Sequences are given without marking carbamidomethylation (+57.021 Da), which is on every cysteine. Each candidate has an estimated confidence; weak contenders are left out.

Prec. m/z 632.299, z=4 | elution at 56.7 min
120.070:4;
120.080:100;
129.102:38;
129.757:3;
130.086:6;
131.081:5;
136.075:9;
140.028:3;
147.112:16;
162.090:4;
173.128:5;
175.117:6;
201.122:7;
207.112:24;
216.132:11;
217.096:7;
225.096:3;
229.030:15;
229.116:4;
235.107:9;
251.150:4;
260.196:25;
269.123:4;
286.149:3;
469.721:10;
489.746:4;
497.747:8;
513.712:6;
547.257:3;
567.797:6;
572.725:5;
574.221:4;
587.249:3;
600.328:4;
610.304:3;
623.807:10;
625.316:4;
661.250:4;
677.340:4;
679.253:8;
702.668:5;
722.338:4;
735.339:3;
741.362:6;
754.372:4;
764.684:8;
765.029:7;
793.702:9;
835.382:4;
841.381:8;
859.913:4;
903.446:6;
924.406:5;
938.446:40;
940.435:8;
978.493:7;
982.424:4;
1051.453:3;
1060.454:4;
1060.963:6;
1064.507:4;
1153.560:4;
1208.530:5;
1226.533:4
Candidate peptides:
  FSADYHSHLDSLSKPSEYSDLK - 0.99
Molecular formula: C112H164N28O39; Backbone bonds with an ion: 13 of 21; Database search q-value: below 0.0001; From protein: Serine/threonine-protein kinase PAK 5 (PAK5, Q9P286); Taxon: Homo sapiens; Measured neutral mass: 2525.167 Da; Residues whose order the peaks leave open: A3-D4, Y5-H6, H8-D10, S11-L12, S13-K14, Y18-D20
Assigned peaks: 120.080: immonium F, 129.102: y1-H2O, 130.086: y1-NH3, 136.075: immonium Y, 147.112: y1, 173.128: int SL-CO, 201.122: int SL, 207.112: a2, 216.132: int SK, 217.096: b2-H2O, 225.096: int HS, 229.116: int LD, 235.107: b2, 251.150: int HL, 260.196: y2, 469.721: y8^2+, 587.249: b10^2+, 625.316: y5, 677.340: y12^2+, 679.253: int PSEYSD, 702.668: y18^3+, 754.372: y6, 764.684: y20^3+, 793.702: y21^3+, 841.381: y7, 859.913: y15^2+, 903.446: y16^2+, 938.446: y8, 1153.560: y10

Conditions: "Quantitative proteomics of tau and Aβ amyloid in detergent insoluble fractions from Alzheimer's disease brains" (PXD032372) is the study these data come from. The sample analysed here came from Homo sapiens. Experimental condition: material: frontal cortex; clinical group: Alzheimer's disease. The protein sample was treated with trypsin for digestion. Spectra were acquired by HCD fragmentation; the instrument was Orbitrap Eclipse.